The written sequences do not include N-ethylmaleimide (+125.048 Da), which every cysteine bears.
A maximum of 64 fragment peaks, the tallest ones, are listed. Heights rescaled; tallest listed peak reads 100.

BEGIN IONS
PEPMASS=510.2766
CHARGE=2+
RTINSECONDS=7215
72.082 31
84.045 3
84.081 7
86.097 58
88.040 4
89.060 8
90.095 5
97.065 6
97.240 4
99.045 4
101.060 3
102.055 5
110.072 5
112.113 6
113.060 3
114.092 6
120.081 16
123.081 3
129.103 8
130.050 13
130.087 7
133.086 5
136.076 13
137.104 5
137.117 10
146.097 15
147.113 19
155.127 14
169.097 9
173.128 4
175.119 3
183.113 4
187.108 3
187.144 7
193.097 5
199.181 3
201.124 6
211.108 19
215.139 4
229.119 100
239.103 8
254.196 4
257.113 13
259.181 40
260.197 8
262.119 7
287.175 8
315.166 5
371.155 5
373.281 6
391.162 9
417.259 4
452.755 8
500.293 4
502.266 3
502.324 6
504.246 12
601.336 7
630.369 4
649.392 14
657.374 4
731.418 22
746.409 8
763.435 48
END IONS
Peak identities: 147.113: y1 +K, 260.197: y2 +I, 373.281: y3 +L, 502.324: y4 +E, 649.392: y5 +F, 763.435: y6 +N, 257.113: b2 +(ac)-DV, 371.155: b3 +N, 129.103: y1-H2O, 130.087: y1-NH3, 746.409: y6-NH3, 239.103: b2-H2O, 130.050: a1, 229.119: a2, 262.119: internal NF, 391.162: internal NFE, 504.246: internal NFEL, 72.082: imm V, 84.045: imm E-H2O, 84.081: imm K-NH3, 86.097: imm L/I, 88.040: imm D, 102.055: imm E, 120.081: imm F
Match: (ac)-DVNFELIK
Probability: 65%
Alternatives: n/a

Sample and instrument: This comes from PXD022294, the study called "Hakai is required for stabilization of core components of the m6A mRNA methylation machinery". The sample originates from Drosophila melanogaster. Digest: trypsin. Fragmentation was carried out by HCD, with Q Exactive Plus as the instrument.